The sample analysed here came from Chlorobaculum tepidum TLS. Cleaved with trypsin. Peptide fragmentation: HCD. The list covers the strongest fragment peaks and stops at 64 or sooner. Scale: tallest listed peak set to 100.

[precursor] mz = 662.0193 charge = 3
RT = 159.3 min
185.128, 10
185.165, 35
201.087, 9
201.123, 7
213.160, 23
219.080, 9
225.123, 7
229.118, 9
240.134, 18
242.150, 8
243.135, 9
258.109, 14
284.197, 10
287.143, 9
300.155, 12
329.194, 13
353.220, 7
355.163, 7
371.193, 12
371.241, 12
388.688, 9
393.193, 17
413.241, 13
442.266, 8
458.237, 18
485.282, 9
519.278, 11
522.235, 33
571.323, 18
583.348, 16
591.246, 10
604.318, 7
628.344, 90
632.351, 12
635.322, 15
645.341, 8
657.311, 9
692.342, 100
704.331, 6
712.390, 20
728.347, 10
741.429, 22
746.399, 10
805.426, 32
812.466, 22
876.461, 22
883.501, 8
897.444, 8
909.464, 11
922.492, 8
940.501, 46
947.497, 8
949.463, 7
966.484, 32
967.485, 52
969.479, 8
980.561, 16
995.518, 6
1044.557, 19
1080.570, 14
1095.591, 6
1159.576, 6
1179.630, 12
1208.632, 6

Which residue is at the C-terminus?
The residue is arginine (R).

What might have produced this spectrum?
LVAEGIEIDPAALGLEAM[Oxidation]R
Chance of being right: 99%

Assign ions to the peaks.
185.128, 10 int. AL
185.165, 35 a2
201.087, 9 int. AE
201.123, 7 int. ID-CO
213.160, 23 b2
219.080, 9 int. AM[Oxidation]
225.123, 7 int. IE-H2O
229.118, 9 int. ID
240.134, 18 int. PAA
242.150, 8 int. ALG
243.135, 9 int. IE
258.109, 14 int. AEG
284.197, 10 b3
287.143, 9 unknown
300.155, 12 int. VAE
329.194, 13 y3-CH4SO
353.220, 7 int. PAAL
355.163, 7 int. DPAA
371.193, 12 int. AEGI
371.241, 12 unknown
388.688, 9 unknown
393.193, 17 y3
413.241, 13 b4
442.266, 8 unknown
458.237, 18 y4-CH4SO
485.282, 9 unknown
519.278, 11 unknown
522.235, 33 y4
571.323, 18 y5-CH4SO
583.348, 16 b6
591.246, 10 unknown
604.318, 7 unknown
628.344, 90 y6-CH4SO
632.351, 12 unknown
635.322, 15 y5
645.341, 8 unknown
657.311, 9 unknown
692.342, 100 y6
704.331, 6 unknown
712.390, 20 b7
728.347, 10 unknown
741.429, 22 y7-CH4SO
746.399, 10 unknown
805.426, 32 y7
812.466, 22 y8-CH4SO
876.461, 22 y8
883.501, 8 y9-CH4SO
897.444, 8 unknown
909.464, 11 unknown
922.492, 8 b9-H2O
940.501, 46 b9
947.497, 8 y9
949.463, 7 unknown
966.484, 32 unknown
967.485, 52 unknown
969.479, 8 unknown
980.561, 16 y10-CH4SO
995.518, 6 unknown
1044.557, 19 y10
1080.570, 14 unknown
1095.591, 6 unknown
1159.576, 6 y11
1179.630, 12 b12
1208.632, 6 unknown
Likely co-fragmented peptide: M[Oxidation]DSGIALAGALGYNFNPVR (3+, m/z 661.33): y3 371.241, y4 485.282, b6 591.246, y5 632.351, b7 704.331, y6 746.399, y7 909.464, y8 966.484